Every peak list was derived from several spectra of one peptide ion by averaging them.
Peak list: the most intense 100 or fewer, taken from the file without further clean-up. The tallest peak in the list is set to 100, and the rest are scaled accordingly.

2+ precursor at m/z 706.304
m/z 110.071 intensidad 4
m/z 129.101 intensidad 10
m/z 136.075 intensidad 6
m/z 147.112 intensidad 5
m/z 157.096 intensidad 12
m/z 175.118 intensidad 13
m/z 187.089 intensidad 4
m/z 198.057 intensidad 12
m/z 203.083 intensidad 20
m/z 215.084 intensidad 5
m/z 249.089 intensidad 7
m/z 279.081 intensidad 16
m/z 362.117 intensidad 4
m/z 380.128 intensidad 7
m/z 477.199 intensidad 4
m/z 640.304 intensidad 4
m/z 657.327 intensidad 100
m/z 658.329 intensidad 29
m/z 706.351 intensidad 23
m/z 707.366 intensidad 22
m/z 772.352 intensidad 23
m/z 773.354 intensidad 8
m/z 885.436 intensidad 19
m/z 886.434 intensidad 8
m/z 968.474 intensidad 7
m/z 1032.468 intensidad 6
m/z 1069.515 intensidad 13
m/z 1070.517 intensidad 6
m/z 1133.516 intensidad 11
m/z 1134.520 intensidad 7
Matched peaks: y1 = 175.118, y6 = 657.327, y7 = 772.352, y8 = 885.436, y9 = 1032.468, y10 = 1133.516, b2 = 279.081, b3 = 380.128, y6-NH3 = 640.304, y9-CH4SO = 968.474, y10-CH4SO = 1069.515, b2-CH4SO = 215.084, b3-H2O = 362.117, int. M[Oxidation]T = 249.089, int. TM[Oxidation]LD = 477.199, y6 13C = 658.329, y7 13C = 773.354, y8 13C = 886.434, y10-CH4SO 13C = 1070.517, y10 13C = 1134.520
Proposed sequence: MM[Oxidation]TM[Oxidation]LDPANAER
How sure: 0.55
Alternative assignments: M[Oxidation]MTM[Oxidation]LDPANAER - 0.45
Positional isomers that this scan does not fully resolve.
Protein match: UPF0304 protein YfbU (yfbU, P0A8W8) | Protein positions: 17-28 | Protein's organism: Escherichia coli

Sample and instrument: This one is from Escherichia coli. Acquired with HCD fragmentation.